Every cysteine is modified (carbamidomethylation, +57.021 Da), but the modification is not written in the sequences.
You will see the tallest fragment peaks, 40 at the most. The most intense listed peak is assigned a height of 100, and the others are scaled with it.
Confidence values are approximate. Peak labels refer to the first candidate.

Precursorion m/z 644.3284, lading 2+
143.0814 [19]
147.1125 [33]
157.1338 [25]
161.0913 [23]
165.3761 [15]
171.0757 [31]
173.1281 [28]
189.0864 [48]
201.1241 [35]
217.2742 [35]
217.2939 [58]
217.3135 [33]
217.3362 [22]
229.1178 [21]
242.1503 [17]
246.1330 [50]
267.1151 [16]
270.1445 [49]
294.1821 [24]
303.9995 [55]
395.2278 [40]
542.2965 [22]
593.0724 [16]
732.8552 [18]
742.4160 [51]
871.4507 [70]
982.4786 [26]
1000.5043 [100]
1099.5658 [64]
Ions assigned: y1 at 147.1125, y2 at 294.1821, y3 at 395.2278, y4 at 542.2965, y6 at 742.4160, y7 at 871.4507, y8 at 1000.5043, y9 at 1099.5658, b2 at 189.0864, y8-H2O at 982.4786, b2-H2O at 171.0757, b3-H2O at 270.1445, a2 at 161.0913, int. TV-CO at 173.1281, int. TV at 201.1241, int. VE at 229.1178
Matches:
- STVEESLFTFK, 99%
Chemical formula: C59H90N12O20
From protein: Mitochondrial inner membrane protease ATP23 homolog (atp23, A4IGF3)
Residues: 47-57
Protein's organism: Danio rerio
Order taken from the database: S1-T2, S6-L7

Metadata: Species of origin: Danio rerio. Experimental condition: material: photoreceptor outer segments (retina); genotype: bbs1 knockout; time: adult, 5 months; extract: sucrose gradient enriched outer segments. The proteins underwent trypsin digestion. The spectra come from Q Exactive HF, and fragmentation was by HCD.